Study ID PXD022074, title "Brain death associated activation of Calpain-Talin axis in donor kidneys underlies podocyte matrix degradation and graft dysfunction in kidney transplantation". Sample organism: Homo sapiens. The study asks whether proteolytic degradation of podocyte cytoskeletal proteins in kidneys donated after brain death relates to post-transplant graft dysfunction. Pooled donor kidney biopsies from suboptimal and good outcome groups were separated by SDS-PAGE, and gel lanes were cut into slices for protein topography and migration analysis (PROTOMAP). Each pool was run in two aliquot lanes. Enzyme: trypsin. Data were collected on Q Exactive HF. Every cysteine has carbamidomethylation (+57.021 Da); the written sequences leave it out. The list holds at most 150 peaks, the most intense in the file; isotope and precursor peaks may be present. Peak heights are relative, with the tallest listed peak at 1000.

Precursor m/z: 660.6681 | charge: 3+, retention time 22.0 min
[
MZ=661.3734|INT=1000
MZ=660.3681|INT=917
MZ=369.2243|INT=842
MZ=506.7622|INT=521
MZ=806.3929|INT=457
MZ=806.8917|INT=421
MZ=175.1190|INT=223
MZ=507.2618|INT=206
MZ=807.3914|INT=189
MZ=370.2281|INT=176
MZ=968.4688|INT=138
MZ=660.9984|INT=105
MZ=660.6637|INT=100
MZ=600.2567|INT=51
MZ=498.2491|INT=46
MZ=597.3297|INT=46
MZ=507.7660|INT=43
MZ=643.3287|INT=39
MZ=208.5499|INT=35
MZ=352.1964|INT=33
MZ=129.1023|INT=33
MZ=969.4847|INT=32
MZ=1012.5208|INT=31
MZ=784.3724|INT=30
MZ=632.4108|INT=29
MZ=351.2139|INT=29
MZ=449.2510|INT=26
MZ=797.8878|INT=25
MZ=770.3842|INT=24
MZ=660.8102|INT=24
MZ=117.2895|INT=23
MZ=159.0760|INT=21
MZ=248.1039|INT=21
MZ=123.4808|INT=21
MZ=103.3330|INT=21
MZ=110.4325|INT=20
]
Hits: {"TRRPKEEDPATGTGDPPR": "60%"}
Precursor neutral mass: 1978.982 Da
Peak identities: y1 = 175.1190; y3 = 369.2243; y10 = 968.4688; b7 2+ = 449.2510; b8 = 1012.5208; b8 2+ = 506.7622; b15 2+ = 806.3929; y3-H2O = 351.2139; y3-NH3 = 352.1964; b8-NH3 2+ = 498.2491; b15-NH3 2+ = 797.8878; parent 3+ = 660.6637; int(TG) = 159.0760; y3 13C = 370.2281; b8 2+ 13C = 507.2618; b8 2+ 13C2 = 507.7660; parent 3+ 13C = 660.9984; b15 2+ 13C = 806.8917; b15 2+ 13C2 = 807.3914